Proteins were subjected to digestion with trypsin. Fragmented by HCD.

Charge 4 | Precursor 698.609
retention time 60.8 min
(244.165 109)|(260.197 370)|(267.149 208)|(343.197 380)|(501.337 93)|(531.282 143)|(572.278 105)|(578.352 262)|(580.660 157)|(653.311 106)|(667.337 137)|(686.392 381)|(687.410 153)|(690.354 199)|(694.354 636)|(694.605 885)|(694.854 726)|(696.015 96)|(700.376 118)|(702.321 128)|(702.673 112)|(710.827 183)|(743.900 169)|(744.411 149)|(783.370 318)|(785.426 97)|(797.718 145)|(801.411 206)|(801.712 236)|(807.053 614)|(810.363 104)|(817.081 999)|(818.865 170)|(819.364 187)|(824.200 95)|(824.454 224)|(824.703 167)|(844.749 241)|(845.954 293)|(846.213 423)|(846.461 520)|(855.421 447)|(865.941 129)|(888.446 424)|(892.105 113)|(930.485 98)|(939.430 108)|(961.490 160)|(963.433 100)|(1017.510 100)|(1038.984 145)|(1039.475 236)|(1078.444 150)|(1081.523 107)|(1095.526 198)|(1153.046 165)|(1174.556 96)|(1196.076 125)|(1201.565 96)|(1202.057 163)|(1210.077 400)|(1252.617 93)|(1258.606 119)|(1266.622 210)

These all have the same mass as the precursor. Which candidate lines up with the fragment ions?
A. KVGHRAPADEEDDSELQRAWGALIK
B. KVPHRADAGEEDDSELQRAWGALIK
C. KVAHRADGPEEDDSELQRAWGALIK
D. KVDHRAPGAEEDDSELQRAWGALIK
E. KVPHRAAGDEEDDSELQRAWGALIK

(D)

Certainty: confident
Assigned peaks: y2 = 260.197, y5 = 501.337, y6 = 687.410, y10²⁺ = 578.352, y12²⁺ = 686.392, y13²⁺ = 743.900, y14²⁺ = 801.411, y15²⁺ = 865.941, y22³⁺ = 817.081, y23³⁺ = 855.421, y24³⁺ = 888.446, b3 = 343.197, b10²⁺ = 531.282, b12²⁺ = 653.311, b13²⁺ = 710.827, b15²⁺ = 818.865, b17²⁺ = 939.430, b21²⁺ = 1174.556, b21³⁺ = 783.370, b22²⁺ = 1210.077, b22³⁺ = 807.053, b23²⁺ = 1266.622, b23³⁺ = 844.749, b13-NH3²⁺ = 702.321, b15-NH3²⁺ = 810.363, b22-NH3²⁺ = 1201.565, p-NH3⁴⁺ = 694.354, p-NH3⁴⁺ 13C = 694.605, p-NH3⁴⁺ 13C2 = 694.854, b15²⁺ 13C = 819.364, b22-NH3²⁺ 13C = 1202.057